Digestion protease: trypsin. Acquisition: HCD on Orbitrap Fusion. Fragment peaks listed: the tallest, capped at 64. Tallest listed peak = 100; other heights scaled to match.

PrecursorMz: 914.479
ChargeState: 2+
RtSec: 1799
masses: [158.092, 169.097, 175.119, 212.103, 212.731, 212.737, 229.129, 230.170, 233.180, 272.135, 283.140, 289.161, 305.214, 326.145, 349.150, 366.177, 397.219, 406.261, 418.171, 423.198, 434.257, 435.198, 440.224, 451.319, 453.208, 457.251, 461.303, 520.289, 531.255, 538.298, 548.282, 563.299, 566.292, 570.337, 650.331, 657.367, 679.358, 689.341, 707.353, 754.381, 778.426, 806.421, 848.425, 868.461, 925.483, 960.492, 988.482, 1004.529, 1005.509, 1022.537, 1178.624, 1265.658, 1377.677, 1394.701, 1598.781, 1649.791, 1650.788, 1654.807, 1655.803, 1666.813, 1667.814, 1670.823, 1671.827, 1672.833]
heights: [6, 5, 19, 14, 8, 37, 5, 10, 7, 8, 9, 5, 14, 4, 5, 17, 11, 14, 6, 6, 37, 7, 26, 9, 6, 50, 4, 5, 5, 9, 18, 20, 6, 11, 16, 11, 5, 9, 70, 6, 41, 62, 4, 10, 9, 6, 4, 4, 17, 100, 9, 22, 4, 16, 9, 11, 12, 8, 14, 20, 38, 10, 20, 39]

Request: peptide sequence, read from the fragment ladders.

Converting the precursor at m/z 914.479 (2+) to neutral mass gives 1826.943 Da.

y ladder, read from the C-terminal end, beginning with water plus a proton (19.018):
y1 175.119: +156.101 = R
y2 289.161: +114.042 = N
y4 457.251: +168.090 = a gap consistent with A + P
y5 570.337: +113.086 = L/I
y6 657.367: +87.030 = S
y8 868.461: +211.094 = a gap consistent with N + P
y9 925.483: +57.022 = G
y10 1022.537: +97.054 = P
y(n) 1178.624: +156.087 = a gap consistent with R, or G + V
y(n) 1265.658: +87.034 = S
y(n) 1394.701: +129.043 = E
The last y ion falls 433.25 short of MH+, which corresponds to E with the terminal +304.21

Stepping through the b ions from the N-terminus, beginning from a proton (1.007):
b1 434.257: +433.250 = E with the terminal +304.21
b2 563.299: +129.042 = E
b3 650.331: +87.032 = S
b4 707.353: +57.022 = G
b5 806.421: +99.068 = V
b7 960.492: +154.071 = a gap consistent with G + P

These steps get as far as (tmtpro)-EESGVPG[211.094 Da]SL[168.090 Da]NR, leaving the gaps open. Any L could be I.

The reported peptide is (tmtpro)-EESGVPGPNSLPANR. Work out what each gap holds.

211.094: PN, 211.096 by calculation
168.090: PA, 168.090 by calculation
Peptide mass: 1826.945 Da (calculated).

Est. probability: 99%
Annotation:
y1-17	158.09
PA internal	169.10
y1	175.12
PN internal	212.10
y2-17	272.14
PAN internal	283.14
y2	289.16
cleaved tag	305.21
PGPN internal	366.18
a1	406.26
b1	434.26
y4-17	440.22
PGPNS internal	453.21
y4	457.25
b2	563.30
PGPNSL internal	566.29
y5	570.34
b3	650.33
y6	657.37
a4	679.36
b4-18	689.34
b4	707.35
y7-17	754.38
a5	778.43
b5	806.42
y8	868.46
y9	925.48
b7	960.49
y10-18	1004.53
y10-17	1005.51
y10	1022.54
y12	1178.62
y13	1265.66
y14-17	1377.68
y14	1394.70